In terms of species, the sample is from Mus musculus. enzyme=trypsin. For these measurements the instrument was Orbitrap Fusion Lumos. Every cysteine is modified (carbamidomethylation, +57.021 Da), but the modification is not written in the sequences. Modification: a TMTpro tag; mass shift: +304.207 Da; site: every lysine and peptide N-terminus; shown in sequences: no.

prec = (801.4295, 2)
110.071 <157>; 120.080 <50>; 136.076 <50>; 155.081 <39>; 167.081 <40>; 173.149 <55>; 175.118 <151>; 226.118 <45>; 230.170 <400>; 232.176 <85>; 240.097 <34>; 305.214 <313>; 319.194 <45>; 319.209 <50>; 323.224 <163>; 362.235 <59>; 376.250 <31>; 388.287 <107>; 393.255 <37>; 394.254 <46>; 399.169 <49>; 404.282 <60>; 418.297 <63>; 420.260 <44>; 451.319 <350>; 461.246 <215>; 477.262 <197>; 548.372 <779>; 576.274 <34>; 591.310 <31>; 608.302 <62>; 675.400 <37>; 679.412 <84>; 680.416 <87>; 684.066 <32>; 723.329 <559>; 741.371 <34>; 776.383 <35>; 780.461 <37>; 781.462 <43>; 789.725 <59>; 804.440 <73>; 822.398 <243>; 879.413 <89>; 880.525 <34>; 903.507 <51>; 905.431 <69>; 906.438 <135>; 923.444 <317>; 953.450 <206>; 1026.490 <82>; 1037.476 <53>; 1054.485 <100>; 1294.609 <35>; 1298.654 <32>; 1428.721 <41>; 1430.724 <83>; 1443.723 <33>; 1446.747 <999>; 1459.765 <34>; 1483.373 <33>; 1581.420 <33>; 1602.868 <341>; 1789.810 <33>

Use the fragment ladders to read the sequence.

From precursor m/z 801.4295 and charge 2+, the neutral mass comes to 1600.844 Da.

y series, C-terminal end first, starting from the mass of water plus a proton (19.018):
y1 451.319: +432.301 = K(+304.21)
y2 548.372: +97.053 = P
y3 679.412: +131.040 = M
y4 780.461: +101.049 = T
Step from the final y ion to the whole peptide (MH+): 821.39 = an unassigned stretch

b series, read from the N-terminus, starting from a proton (1.007):
b1 362.235: +361.228 = G with the terminal +304.21
b2 477.262: +115.027 = D
b3 608.302: +131.040 = M
b4 723.329: +115.027 = D
b5 822.398: +99.069 = V
b6 923.444: +101.046 = T
b7 1054.485: +131.041 = M
Gap from the last b ion to MH+ - H2O: 529.36 = a gap (could be K(+304.21) + P, in either order)

The match is GDMDVTMPK (calculated mass 1600.845 Da).

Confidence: 0.99
Labelled peaks: 451.319 y1; 548.372 y2; 679.412 y3; 780.461 y4; 362.235 b1; 477.262 b2; 608.302 b3; 723.329 b4; 822.398 b5; 923.444 b6; 1054.485 b7; 905.431 b6-H2O; 1026.490 a7; 305.214 intact tag